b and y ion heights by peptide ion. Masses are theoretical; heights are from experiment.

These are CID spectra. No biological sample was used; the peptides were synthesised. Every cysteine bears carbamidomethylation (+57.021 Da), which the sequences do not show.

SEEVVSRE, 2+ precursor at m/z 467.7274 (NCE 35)
148.060;13% (y1+)
217.082;50% (b2+)
245.635;1% (y4++)
304.162;15% (y2+)
346.124;34% (b3+)
359.690;7% (y6++)
391.194;78% (y3+)
394.201;29% (b7++)
445.193;63% (b4+)
490.262;100% (y4+)
544.261;39% (b5+)
589.330;46% (y5+)
631.293;9% (b6+)
718.373;82% (y6+)
787.394;53% (b7+)

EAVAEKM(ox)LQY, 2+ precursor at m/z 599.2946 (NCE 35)
182.081;10% (y1+)
201.087;11% (b2+)
300.155;11% (b3+)
310.140;11% (y2+)
371.193;6% (b4+)
423.224;3% (y3+)
444.728;7% (b8++)
449.721;7% (y7++)
499.255;50% (y8++)
500.235;35% (b5+)
508.758;100% (b9++)
534.773;2% (y9++)
570.259;5% (y4+)
628.330;3% (b6+)
698.354;21% (y5+)
775.365;4% (b7+)
827.397;14% (y6+)
888.450;23% (b8+)
898.434;26% (y7+)
997.502;7% (y8+)
1016.508;17% (b9+)

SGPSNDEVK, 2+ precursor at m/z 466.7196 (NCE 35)
147.113;2% (y1+)
246.181;5% (y2+)
329.146;1% (b4+)
375.224;1% (y3+)
394.693;100% (y7++)
423.204;8% (y8++)
490.251;2% (y4+)
558.215;1% (b6+)
604.294;4% (y5+)
687.258;3% (b7+)
691.326;4% (y6+)
786.326;4% (b8+)
788.378;5% (y7+)

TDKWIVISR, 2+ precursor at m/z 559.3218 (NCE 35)
175.119;2% (y1+)
262.151;7% (y2+)
345.177;14% (b3+)
375.235;14% (y3+)
451.285;74% (y7++)
472.266;1% (b8++)
474.303;42% (y4+)
508.798;6% (y8++)
531.256;37% (b4+)
587.388;80% (y5+)
644.340;20% (b5+)
743.409;9% (b6+)
773.467;100% (y6+)
856.493;7% (b7+)
901.562;5% (y7+)
943.525;2% (b8+)

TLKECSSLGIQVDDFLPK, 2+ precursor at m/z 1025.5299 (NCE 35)
343.234;3% (b3+)
357.250;4% (y3+)
472.277;10% (b4+)
488.742;1% (b9++)
504.318;21% (y4+)
537.795;2% (y9++)
545.284;4% (b10++)
566.306;2% (y10++)
609.313;1% (b11++)
619.345;22% (y5+)
632.307;7% (b5+)
666.364;2% (y12++)
709.880;2% (y13++)
716.361;4% (b13++)
719.339;6% (b6+)
734.372;20% (y6+)
773.875;4% (b14++)
789.895;7% (y14++)
806.371;11% (b7+)
833.440;20% (y7+)
847.409;6% (b15++)
854.417;3% (y15++)
903.951;6% (b16++)
918.464;54% (y16++)
919.455;45% (b8+)
952.477;13% (b17++)
961.499;100% (y8+)
975.006;4% (y17++)
976.477;14% (b9+)
1074.583;13% (y9+)
1089.561;36% (b10+)
1131.604;75% (y10+)
1217.620;15% (b11+)
1244.688;21% (y11+)
1316.688;15% (b12+)
1331.721;15% (y12+)
1418.753;18% (y13+)
1431.715;31% (b13+)
1546.742;27% (b14+)
1578.783;15% (y14+)
1693.810;6% (b15+)
1707.826;18% (y15+)
1806.894;41% (b16+)
1835.921;1% (y16+)

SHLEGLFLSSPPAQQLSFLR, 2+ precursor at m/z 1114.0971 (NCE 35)
338.182;2% (b3+)
467.225;2% (b4+)
522.303;2% (y4+)
524.246;2% (b5+)
635.388;2% (y5+)
637.330;10% (b6+)
763.446;4% (y6+)
784.399;17% (b7+)
891.505;3% (y7+)
897.483;33% (b8+)
962.542;1% (y8+)
984.515;18% (b9+)
1002.052;3% (y18++)
1059.595;6% (y9+)
1070.581;2% (y19++)
1071.547;32% (b10+)
1156.647;100% (y10+)
1168.600;1% (b11+)
1243.679;33% (y11+)
1330.711;42% (y12+)
1336.690;2% (b13+)
1443.795;22% (y13+)
1464.748;3% (b14+)
1590.864;21% (y14+)
1592.807;3% (b15+)
1703.948;2% (y15+)
1705.891;3% (b16+)
1760.969;7% (y16+)
1792.923;1% (b17+)
1890.012;4% (y17+)

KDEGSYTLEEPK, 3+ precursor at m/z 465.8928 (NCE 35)
215.600;4% (b4++)
244.129;31% (b2+)
308.171;25% (y5++)
340.648;4% (b6++)
358.695;29% (y6++)
373.172;25% (b3+)
391.172;48% (b7++)
430.193;10% (b4+)
440.227;12% (y7++)
447.714;35% (b8++)
483.743;4% (y8++)
502.251;100% (y4+)
512.253;15% (y9++)
517.225;12% (b5+)
576.775;10% (y10++)
615.335;50% (y5+)
625.283;23% (b11++)
680.289;29% (b6+)
716.383;21% (y6+)
781.336;21% (b7+)

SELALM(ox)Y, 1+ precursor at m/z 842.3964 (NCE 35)
329.117;19% (y2+)
330.166;7% (b3+)
401.203;8% (b4+)
442.201;27% (y3+)
513.238;12% (y4+)
514.287;33% (b5+)
626.322;35% (y5+)
661.323;100% (b6+)
755.364;2% (y6+)

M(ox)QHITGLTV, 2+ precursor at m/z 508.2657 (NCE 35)
219.134;35% (y2+)
370.719;3% (y7++)
389.239;2% (y4+)
399.202;5% (b7++)
413.160;1% (b3+)
449.726;100% (b8++)
490.287;15% (y5+)
526.244;5% (b4+)
627.292;6% (b5+)
684.313;2% (b6+)
797.397;63% (b7+)
898.445;10% (b8+)

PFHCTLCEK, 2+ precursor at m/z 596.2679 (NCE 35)
245.128;5% (b2+)
276.155;2% (y2+)
325.663;62% (y5++)
382.187;10% (b3+)
436.186;7% (y3+)
474.207;100% (y7++)
523.215;5% (b8++)
542.218;12% (b4+)
547.742;26% (y8++)
549.270;5% (y4+)
643.266;1% (b5+)
650.318;11% (y5+)
756.350;5% (b6+)
810.348;39% (y6+)
916.380;7% (b7+)
947.407;33% (y7+)
1045.423;11% (b8+)
1094.476;2% (y8+)

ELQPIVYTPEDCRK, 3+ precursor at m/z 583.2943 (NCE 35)
354.161;4% (y5++)
371.193;2% (b3+)
402.687;2% (y6++)
453.211;5% (y7++)
534.743;17% (y8++)
640.819;2% (y10++)
689.345;100% (y11++)
753.375;7% (y12++)
804.367;2% (y6+)

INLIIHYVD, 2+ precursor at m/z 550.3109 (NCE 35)
228.134;33% (b2+)
341.218;38% (b3+)
434.258;17% (b7++)
454.302;25% (b4+)
483.792;100% (b8++)
533.235;25% (y4+)
567.386;8% (b5+)
646.320;62% (y5+)
704.445;12% (b6+)
759.404;54% (y6+)
867.509;21% (b7+)
872.488;62% (y7+)
966.577;29% (b8+)
986.531;8% (y8+)

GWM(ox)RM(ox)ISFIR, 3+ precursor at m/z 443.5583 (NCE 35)
175.119;20% (y1+)
244.108;30% (b2+)
261.655;3% (y4++)
274.126;3% (b4++)
288.203;8% (y2+)
318.197;3% (y5++)
347.644;13% (b5++)
391.143;13% (b3+)
404.186;40% (b6++)
435.271;58% (y3+)
469.766;25% (y7++)
521.236;5% (b8++)
522.303;75% (y4+)
543.283;100% (y8++)
547.245;5% (b4+)
577.778;2% (b9++)
635.388;8% (y5+)
636.323;8% (y9++)
694.280;5% (b5+)
782.423;2% (y6+)
807.364;2% (b6+)